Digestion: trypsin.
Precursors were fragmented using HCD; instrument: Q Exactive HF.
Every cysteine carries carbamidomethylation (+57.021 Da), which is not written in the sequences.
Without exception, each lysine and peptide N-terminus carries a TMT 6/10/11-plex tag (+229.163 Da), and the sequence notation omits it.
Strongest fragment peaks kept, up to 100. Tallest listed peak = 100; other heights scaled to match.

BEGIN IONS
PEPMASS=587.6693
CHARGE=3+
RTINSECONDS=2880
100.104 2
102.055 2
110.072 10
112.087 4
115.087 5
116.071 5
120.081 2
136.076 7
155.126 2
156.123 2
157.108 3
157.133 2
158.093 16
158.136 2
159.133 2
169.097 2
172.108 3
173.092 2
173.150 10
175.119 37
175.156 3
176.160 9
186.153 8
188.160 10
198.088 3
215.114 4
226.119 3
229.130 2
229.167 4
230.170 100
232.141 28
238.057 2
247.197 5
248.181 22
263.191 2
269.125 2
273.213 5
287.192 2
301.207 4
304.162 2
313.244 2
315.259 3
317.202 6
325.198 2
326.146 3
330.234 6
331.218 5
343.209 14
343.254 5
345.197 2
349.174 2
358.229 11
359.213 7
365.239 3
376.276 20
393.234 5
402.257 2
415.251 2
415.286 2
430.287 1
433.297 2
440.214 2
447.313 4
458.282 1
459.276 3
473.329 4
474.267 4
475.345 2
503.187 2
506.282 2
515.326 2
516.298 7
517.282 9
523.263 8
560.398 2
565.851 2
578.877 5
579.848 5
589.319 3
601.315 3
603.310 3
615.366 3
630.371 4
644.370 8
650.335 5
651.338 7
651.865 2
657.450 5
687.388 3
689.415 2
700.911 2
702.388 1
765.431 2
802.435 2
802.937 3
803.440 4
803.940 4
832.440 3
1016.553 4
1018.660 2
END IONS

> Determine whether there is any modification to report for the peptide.
No modifications to list.

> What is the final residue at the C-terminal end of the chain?
R = arginine.

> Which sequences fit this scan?
QTGVGKEELEGR (prob. 99%)

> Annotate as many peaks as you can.
102.055 (E immonium) | 112.087 (R-NH3 immonium) | 157.108 (y1-H2O) | 158.093 (y1-NH3) | 175.119 (y1) | 215.114 (y2-NH3) | 230.170 (cleaved tag) | 232.141 (y2) | 330.234 (a1) | 358.229 (b1) | 459.276 (b2) | 474.267 (y4) | 515.326 (b6++) | 516.298 (b3) | 579.848 (b7++) | 603.310 (y5) | 615.366 (b4) | 644.370 (b8++) | 651.865 (y10++) | 700.911 (b9++) | 702.388 (y11++) | 765.431 (b10++)